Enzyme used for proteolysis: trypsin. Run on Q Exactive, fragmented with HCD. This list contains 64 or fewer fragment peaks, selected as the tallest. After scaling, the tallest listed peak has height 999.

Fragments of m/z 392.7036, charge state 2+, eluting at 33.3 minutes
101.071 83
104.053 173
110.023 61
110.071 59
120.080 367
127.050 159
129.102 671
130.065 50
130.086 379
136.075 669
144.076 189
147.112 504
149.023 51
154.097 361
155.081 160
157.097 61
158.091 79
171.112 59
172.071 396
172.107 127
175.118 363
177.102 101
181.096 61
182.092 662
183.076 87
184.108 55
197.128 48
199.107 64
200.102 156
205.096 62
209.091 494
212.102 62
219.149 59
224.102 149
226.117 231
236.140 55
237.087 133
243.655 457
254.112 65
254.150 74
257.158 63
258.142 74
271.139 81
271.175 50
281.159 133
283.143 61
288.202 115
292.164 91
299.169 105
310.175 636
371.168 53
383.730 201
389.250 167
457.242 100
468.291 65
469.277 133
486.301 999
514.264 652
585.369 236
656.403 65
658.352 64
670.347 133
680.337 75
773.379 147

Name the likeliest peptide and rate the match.
NGVGFYK [very high]

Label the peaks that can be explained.
147.112 is y1; 310.175 is y2; 457.242 is y3; 514.264 is y4; 670.347 is y6; 172.071 is b2; 271.139 is b3; 129.102 is y1-H2O; 130.086 is y1-NH3; 292.164 is y2-H2O; 254.112 is b3-NH3; 144.076 is a2; 120.080 is F immonium; 136.075 is Y immonium